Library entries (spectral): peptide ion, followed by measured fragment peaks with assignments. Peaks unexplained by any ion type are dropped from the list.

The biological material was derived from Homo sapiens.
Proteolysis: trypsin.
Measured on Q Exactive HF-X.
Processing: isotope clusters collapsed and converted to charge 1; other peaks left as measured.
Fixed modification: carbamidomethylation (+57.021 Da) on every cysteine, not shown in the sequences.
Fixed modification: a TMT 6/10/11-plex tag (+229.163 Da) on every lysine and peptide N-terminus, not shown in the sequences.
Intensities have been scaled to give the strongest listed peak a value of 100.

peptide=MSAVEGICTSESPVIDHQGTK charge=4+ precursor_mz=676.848
102.055:16 (imm. E),110.071:18 (imm. H)
133.043:21 (imm. C(cam)),169.134:8 (internal PV-CO)
197.128:8 (internal PV),230.170:41 (cleaved tag)
234.091:7 (internal CT-CO),262.086:7 (internal CT)
284.160:7 (internal SPV),376.276:26 (y1)
425.239:7 (internal PVID),477.324:6 (y2)
519.279:41 (b3),534.345:38 (y3)
618.348:42 (b4),662.404:23 (y4)
747.391:36 (b5),799.463:35 (y5)
804.412:100 (b6),914.487:28 (y6)
917.497:19 (b7),1027.574:22 (y7)
1223.694:47 (y9),1310.727:28 (y10)
1526.802:12 (y12),1627.845:8 (y13)
Probability: 99%